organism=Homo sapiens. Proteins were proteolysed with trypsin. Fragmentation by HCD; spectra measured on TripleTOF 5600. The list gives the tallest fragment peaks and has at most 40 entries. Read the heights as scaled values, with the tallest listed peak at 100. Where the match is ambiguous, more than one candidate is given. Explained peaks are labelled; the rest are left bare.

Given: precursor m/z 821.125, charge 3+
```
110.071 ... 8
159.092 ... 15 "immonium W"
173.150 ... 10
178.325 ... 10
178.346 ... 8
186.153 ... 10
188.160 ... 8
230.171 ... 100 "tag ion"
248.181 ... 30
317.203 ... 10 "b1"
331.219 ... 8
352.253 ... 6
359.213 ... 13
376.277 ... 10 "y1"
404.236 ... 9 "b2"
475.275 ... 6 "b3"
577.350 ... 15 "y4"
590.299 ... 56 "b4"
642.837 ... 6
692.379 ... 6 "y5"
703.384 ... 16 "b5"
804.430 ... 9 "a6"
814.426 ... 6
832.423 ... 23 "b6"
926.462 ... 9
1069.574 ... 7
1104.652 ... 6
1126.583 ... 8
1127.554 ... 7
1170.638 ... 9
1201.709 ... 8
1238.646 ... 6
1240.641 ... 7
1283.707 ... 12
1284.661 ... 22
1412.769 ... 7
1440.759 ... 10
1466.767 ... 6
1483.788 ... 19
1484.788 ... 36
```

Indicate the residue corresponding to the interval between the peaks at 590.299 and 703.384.
The step is 113.085; leucine or isoleucine (L/I) has residue mass 113.084 and matches it.

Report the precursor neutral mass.
2460.353 Da, where the mass equals 3 times (m/z − 1.00728).

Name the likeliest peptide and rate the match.
(+229.16)-SSADLEWSPPLK(+229.16)DGGSK(+229.16) (99%)